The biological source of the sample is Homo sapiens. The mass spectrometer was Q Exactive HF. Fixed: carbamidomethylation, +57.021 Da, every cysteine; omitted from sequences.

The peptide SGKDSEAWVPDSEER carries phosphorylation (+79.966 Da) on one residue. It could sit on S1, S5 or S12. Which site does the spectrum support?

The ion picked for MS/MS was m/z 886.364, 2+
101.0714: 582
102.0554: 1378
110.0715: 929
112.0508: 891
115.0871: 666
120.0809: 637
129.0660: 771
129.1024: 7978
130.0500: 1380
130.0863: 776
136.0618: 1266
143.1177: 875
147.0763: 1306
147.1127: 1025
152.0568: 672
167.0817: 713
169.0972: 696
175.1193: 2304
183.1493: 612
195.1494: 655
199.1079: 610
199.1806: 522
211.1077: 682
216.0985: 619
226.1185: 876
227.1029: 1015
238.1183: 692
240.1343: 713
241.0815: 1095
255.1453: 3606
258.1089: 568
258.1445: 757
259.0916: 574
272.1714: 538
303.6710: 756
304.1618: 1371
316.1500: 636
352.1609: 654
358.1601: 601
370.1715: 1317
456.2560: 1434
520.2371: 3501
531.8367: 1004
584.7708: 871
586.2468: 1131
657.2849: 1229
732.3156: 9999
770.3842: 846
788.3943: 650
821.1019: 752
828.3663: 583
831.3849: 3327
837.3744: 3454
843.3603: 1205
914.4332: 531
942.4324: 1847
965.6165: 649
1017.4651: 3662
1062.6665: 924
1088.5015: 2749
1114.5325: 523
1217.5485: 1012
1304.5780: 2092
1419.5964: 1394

The modification is located at S1, i.e. S(ph)GKDSEAWVPDSEER. On the basis of y(11) at 1304.5780 and y(12) at 1419.5964, the site that fits is S1, not S5. y(6) at 732.3156, y(7) at 831.3849 and y(8) at 1017.4651: consistent with S1, not with S12.

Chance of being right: 0.99
Matched peaks: 732.3156 y(6), 1017.4651 y(8), 255.1453 b(3)-H3PO4, 520.2371 y(4), 837.3744 precursor-H3PO4++, 831.3849 y(7), 1088.5015 y(9), 175.1193 y(1), 1304.5780 y(11), 942.4324 b(9)-H3PO4, 1419.5964 y(12), 102.0554 E immonium, 304.1618 y(2), 370.1715 b(4)-H3PO4, 657.2849 b(7)-H3PO4, 843.3603 b(8)-H3PO4, 586.2468 b(6)-H3PO4, 241.0815 internal EE-H2O, 1217.5485 y(10), 259.0916 internal EE